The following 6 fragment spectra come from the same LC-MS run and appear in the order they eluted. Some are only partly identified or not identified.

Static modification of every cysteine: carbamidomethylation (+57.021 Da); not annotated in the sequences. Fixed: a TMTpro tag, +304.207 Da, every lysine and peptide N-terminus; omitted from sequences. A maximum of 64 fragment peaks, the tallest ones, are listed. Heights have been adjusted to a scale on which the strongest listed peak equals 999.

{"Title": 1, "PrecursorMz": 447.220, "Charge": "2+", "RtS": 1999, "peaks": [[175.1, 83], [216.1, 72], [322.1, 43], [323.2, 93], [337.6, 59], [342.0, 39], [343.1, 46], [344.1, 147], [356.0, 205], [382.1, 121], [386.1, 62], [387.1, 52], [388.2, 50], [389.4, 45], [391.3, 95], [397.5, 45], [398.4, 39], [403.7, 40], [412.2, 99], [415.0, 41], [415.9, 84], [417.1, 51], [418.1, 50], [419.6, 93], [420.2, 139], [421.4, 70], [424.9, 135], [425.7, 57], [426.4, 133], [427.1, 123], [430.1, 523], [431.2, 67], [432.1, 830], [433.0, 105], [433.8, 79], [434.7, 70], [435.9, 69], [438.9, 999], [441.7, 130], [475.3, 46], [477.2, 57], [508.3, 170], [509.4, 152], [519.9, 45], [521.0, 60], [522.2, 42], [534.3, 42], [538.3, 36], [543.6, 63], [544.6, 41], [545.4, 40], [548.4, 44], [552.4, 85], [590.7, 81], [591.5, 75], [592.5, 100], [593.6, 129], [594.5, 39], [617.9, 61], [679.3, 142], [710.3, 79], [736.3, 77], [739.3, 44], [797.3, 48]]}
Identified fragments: no assignments
Match: not identified

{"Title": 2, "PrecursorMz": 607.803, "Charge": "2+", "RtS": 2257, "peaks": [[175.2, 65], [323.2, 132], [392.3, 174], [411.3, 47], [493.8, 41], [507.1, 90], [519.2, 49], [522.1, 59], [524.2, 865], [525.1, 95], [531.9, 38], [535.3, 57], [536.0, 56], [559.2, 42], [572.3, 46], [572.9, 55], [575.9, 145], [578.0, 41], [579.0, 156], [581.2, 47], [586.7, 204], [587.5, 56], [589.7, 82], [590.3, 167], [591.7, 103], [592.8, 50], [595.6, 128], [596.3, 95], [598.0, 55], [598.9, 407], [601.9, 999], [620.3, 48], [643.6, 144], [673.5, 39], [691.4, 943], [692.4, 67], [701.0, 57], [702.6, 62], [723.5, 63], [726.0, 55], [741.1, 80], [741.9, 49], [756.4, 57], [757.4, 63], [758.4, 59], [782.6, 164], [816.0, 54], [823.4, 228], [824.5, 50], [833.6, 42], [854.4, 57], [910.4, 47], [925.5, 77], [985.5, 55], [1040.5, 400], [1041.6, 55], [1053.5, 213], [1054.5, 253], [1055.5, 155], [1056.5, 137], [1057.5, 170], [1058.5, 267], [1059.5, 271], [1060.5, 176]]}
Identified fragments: y1 = 175.2 | y4 = 524.2 | y7 = 823.4 | b1 = 392.3 | b4 = 691.4 | b5 = 854.4 | b6 = 925.5 | b7 = 1040.5 | b4-18 = 673.5 | prec-18^2 = 598.9 | y4 M+1 = 525.1 | b4 M+1 = 692.4 | y7 M+1 = 824.5 | b7 M+1 = 1041.6
Match: SPSDYADR, strong, 95%
Monoisotopic mass: 1213.5900 Da | Cleavages seen: 5 of 7

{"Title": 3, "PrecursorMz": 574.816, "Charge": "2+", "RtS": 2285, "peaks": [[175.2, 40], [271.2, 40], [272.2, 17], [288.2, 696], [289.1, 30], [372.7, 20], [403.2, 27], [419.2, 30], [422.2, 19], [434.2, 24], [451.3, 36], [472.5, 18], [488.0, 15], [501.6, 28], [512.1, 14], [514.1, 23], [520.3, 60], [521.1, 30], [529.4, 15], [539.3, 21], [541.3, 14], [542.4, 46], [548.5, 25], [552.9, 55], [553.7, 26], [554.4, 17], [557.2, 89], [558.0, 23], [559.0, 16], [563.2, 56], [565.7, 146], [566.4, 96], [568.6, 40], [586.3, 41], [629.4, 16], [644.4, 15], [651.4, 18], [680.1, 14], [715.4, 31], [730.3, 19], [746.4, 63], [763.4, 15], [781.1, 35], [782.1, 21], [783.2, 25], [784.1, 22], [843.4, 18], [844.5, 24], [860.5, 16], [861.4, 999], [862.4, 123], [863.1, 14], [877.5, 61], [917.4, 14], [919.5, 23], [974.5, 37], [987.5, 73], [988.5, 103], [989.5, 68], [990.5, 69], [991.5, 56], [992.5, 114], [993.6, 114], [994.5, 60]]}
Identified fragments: y1 = 175.2 | y2 = 288.2 | y3 = 403.2 | b1 = 419.2 | b2 = 520.3 | b4 = 746.4 | b5 = 861.4 | b6 = 974.5 | y2-17 = 271.2 | b5-17 = 844.5 | prec-18^2 = 565.7 | b5 M+1 = 862.4
Match: NTPEDLR, moderate, 65%

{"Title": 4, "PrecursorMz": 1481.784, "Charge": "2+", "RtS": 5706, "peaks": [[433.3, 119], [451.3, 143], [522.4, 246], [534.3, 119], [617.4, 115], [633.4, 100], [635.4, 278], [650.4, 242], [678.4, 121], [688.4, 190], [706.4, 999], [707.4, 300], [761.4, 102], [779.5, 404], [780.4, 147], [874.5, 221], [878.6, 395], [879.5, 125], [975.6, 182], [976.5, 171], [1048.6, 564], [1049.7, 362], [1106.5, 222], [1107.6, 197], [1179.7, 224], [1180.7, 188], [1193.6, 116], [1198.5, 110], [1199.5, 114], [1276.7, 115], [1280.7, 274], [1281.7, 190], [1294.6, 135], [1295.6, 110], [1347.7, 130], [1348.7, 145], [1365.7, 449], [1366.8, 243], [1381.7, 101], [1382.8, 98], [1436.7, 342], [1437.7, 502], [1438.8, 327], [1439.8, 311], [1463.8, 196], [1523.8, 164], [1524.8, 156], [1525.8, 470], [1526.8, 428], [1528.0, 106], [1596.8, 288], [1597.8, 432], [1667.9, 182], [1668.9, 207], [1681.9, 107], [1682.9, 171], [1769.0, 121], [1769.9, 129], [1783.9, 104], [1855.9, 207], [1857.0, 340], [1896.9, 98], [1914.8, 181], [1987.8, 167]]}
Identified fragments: no assignments
Match: unknown

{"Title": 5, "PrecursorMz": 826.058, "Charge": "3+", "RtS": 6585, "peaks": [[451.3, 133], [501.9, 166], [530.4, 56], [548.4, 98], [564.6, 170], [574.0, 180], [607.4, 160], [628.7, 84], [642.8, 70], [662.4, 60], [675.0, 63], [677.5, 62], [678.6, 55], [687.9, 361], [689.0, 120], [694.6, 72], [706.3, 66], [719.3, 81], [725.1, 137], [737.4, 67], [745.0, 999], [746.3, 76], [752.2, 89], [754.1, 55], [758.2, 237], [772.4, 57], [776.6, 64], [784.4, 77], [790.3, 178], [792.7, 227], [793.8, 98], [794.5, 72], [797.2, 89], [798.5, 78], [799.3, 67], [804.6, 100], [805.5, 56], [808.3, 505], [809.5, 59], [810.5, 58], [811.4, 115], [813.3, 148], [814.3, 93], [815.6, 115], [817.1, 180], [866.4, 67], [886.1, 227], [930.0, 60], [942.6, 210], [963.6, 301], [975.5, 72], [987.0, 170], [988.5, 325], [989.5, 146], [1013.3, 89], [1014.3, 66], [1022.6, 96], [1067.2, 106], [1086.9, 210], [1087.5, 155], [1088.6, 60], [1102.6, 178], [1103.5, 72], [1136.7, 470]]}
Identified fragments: y5 = 706.3 | y8 = 988.5 | y9 = 1102.6 | b6^2 = 501.9 | b7^2 = 530.4 | b8^2 = 574.0 | b10^2 = 687.9 | b11^2 = 745.0 | b14^2 = 886.1 | b15^2 = 942.6 | b16^2 = 1022.6 | b17^2 = 1086.9 | b18^2 = 1136.7 | y8 M+1 = 989.5 | y9 M+1 = 1103.5
Match: HFGCPVGSPMNPGQLCEVW, very strong, 98%
Monoisotopic mass: 2475.1458 Da | Cleavages seen: 10 of 18

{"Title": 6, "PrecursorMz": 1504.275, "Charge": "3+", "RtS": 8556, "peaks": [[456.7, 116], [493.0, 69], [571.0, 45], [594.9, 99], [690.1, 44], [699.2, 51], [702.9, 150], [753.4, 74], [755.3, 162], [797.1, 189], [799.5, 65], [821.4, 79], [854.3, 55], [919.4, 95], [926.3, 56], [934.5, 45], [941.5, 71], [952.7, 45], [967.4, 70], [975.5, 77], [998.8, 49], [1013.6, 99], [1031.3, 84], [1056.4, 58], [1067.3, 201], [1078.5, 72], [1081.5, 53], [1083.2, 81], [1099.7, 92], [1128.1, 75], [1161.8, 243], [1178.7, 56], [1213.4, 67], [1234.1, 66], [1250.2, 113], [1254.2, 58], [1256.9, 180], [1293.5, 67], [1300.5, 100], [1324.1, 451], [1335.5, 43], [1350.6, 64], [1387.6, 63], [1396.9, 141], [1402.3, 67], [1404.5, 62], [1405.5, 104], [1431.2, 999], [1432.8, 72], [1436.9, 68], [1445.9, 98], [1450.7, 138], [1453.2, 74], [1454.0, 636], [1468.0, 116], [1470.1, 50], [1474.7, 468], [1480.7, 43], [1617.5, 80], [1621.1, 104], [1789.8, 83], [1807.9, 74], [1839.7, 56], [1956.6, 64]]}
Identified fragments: no assignments
Match: unidentified

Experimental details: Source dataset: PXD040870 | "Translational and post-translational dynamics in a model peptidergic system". The sample was obtained from Rattus norvegicus. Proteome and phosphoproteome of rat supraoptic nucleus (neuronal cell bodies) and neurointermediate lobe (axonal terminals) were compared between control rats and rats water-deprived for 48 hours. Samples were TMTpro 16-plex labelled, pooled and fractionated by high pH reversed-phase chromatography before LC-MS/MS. Conditions of this sample: strain: Sprague Dawley; material: supraoptic nucleus (neuronal cell bodies); group: treatments mixed within TMT plex: control and 48 h water deprivation; fraction: 12. Proteins were cut into peptides with trypsin. Measured on Orbitrap Fusion Lumos (CID). MS2 resolution: low (0.5 m/z tolerance).